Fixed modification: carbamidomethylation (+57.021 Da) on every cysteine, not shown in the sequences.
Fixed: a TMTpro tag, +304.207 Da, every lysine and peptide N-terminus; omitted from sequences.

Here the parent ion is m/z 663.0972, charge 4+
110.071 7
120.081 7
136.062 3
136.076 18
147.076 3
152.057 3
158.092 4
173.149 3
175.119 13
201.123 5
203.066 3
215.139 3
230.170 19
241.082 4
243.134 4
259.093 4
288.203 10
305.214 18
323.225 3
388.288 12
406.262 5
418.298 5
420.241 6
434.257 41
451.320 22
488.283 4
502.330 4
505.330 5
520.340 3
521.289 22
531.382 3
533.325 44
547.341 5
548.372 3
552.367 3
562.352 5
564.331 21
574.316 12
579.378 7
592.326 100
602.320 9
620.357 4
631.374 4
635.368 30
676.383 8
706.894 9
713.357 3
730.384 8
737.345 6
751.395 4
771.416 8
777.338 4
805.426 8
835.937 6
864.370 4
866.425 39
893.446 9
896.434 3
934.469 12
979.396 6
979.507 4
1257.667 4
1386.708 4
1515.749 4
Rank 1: EVMSDLEESKYQNAELR (99%)
Calculated monoisotopic mass: 2648.3613 Da | Error: -0.6 ppm | Protein: AMP deaminase 2 (AMPD2, Q01433) | Residues: 470-486 | Organism: Homo sapiens | Precursor neutral mass: 2648.360 Da | Stretches of unproven order: M3-S4, S9-K10, A14-E15
Assignments:
* 175.12 = y1
* 288.20 = y2
* 488.28 = y4
* 602.32 = y5
* 730.38 = y6
* 893.45 = y7
* 706.89 = y9++
* 771.42 = y10++
* 835.94 = y11++
* 434.26 = b1
* 533.33 = b2
* 751.40 = b4
* 866.43 = b5
* 979.51 = b6
* 158.09 = y1-NH3
* 713.36 = y6-NH3
* 406.26 = a1
* 505.33 = a2
* 136.08 = imm. Y
* 305.21 = whole tag

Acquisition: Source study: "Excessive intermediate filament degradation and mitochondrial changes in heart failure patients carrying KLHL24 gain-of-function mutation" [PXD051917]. This one is from Homo sapiens. The study asks how a gain-of-function mutation in the ubiquitin ligase adaptor KLHL24 causes heart failure. It compares patient-derived induced pluripotent stem cell cardiomyocytes carrying the mutation with gene-repaired isogenic controls by TMT proteomics, and patient left ventricle tissue with control tissue by label-free proteomics. The sample was digested using trypsin. These are HCD spectra acquired on Orbitrap Exploris 480.